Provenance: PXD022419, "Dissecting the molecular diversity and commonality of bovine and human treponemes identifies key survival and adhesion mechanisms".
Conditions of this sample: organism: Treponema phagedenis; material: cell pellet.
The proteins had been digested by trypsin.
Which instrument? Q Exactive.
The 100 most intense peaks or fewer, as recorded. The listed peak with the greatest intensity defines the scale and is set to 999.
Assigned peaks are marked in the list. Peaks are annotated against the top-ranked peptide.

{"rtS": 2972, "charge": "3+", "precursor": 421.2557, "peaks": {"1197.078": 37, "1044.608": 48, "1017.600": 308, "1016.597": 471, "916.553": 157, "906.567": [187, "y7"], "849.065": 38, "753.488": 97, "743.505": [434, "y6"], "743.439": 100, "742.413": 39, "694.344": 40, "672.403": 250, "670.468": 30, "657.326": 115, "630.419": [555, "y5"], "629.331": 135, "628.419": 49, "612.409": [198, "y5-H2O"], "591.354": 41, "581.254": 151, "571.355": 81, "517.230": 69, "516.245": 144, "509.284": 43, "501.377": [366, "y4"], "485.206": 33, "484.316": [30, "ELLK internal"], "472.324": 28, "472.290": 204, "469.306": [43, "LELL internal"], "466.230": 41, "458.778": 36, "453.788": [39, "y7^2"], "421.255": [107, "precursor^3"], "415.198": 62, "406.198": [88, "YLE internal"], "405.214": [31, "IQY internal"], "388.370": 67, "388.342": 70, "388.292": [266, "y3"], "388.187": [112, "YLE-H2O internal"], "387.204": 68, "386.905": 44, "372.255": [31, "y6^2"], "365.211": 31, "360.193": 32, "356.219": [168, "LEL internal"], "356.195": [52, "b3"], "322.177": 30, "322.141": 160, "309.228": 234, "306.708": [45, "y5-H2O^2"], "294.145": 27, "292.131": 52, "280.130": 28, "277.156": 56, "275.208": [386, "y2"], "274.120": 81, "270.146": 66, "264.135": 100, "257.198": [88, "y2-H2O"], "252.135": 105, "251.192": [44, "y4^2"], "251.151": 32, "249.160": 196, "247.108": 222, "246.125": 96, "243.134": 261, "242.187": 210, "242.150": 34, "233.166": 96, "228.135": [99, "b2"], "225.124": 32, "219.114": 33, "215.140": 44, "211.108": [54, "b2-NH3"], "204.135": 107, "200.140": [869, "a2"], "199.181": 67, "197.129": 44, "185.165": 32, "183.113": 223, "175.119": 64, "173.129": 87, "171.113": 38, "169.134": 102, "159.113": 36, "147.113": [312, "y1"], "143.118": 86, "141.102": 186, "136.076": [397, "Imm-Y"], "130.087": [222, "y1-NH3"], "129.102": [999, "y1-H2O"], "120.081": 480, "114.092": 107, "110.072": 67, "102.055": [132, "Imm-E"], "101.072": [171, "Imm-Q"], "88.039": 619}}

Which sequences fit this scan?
{"NIQYLELLKK": "99%"}